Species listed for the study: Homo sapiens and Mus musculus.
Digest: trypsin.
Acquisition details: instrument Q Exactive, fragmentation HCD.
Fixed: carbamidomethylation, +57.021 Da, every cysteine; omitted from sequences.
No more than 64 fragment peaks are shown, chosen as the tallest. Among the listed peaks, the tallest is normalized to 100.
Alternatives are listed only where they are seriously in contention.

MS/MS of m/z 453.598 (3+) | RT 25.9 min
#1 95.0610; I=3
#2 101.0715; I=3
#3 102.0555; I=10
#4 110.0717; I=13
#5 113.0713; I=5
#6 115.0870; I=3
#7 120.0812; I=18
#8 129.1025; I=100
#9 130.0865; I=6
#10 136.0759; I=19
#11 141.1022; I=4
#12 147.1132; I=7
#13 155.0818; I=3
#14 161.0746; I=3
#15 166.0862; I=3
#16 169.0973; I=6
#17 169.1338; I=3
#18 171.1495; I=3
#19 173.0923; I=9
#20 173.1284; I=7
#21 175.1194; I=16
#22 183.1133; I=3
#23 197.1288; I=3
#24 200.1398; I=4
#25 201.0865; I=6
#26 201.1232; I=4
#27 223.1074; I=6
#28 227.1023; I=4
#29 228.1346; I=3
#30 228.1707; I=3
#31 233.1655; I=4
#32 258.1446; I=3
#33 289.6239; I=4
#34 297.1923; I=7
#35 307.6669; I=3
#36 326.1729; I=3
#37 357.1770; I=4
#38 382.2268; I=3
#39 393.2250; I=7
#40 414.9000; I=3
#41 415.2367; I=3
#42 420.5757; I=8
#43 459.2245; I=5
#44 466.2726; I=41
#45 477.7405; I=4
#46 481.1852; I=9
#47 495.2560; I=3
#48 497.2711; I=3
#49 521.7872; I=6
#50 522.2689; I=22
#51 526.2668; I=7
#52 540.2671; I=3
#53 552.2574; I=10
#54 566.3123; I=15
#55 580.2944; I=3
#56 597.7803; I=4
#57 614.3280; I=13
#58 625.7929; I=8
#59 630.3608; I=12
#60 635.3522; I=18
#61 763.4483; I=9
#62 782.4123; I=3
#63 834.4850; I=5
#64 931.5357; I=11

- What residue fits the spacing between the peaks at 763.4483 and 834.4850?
  Gap: 71.0367 | Match: alanine (A) | Residue mass: 71.0371

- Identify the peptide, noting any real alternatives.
  VKAEPAKIEAFR (confidence 99%)

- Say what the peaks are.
  102.06 [Imm-E]; 120.08 [Imm-F]; 141.10 [b3-18(2+)]; 175.12 [y1]; 228.17 [b2]; 297.19 [PAK internal]; 382.23 [y6(2+)]; 393.23 [y3]; 420.58 [y11(3+)]; 466.27 [y8(2+)]; 521.79 [y9-18(2+)]; 522.27 [y4]; 566.31 [y10(2+)]; 630.36 [y11(2+)]; 635.35 [y5]; 763.45 [y6]; 834.49 [y7]; 931.54 [y8]